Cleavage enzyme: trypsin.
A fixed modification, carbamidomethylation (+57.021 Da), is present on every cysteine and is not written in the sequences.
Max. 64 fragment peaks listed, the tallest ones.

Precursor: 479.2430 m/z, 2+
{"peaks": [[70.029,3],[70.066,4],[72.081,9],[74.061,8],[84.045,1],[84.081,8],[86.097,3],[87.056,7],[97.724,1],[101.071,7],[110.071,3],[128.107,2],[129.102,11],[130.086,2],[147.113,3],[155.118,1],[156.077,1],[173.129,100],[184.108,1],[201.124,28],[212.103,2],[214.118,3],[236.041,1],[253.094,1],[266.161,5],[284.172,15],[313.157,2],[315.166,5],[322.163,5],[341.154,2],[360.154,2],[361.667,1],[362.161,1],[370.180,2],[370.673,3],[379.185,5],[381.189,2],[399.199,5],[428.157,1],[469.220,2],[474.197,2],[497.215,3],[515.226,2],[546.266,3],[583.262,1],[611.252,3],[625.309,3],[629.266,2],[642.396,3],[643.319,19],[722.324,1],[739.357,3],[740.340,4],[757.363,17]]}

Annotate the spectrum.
[(70.066, "imm(P)"), (72.081, "imm(V)"), (74.061, "a_1"), (84.081, "imm(K-NH3)"), (87.056, "imm(N)"), (110.071, "imm(H)"), (129.102, "y_1-H2O"), (130.086, "y_1-NH3"), (147.113, "y_1"), (173.129, "a_2"), (184.108, "internal-NP-CO"), (201.124, "b_2"), (212.103, "internal-NP"), (214.118, "internal-VN"), (253.094, "internal-DH"), (266.161, "y_2-H2O"), (284.172, "y_2"), (313.157, "y_5-H2O 2+"), (315.166, "b_3"), (322.163, "y_5 2+"), (360.154, "internal-PFD"), (370.180, "y_6-H2O 2+"), (370.673, "y_6-NH3 2+"), (379.185, "y_6 2+"), (381.189, "y_3-H2O"), (399.199, "y_3"), (474.197, "internal-NPFD"), (497.215, "internal-PFDH"), (546.266, "y_4"), (625.309, "y_5-H2O"), (643.319, "y_5"), (739.357, "y_6-H2O"), (740.340, "y_6-NH3"), (757.363, "y_6")]

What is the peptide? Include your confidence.
1. TVNPFDHK 0.99

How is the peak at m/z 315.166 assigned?
m/z 315.166 is b_3: the first 3 residues (TVN), charge 1+.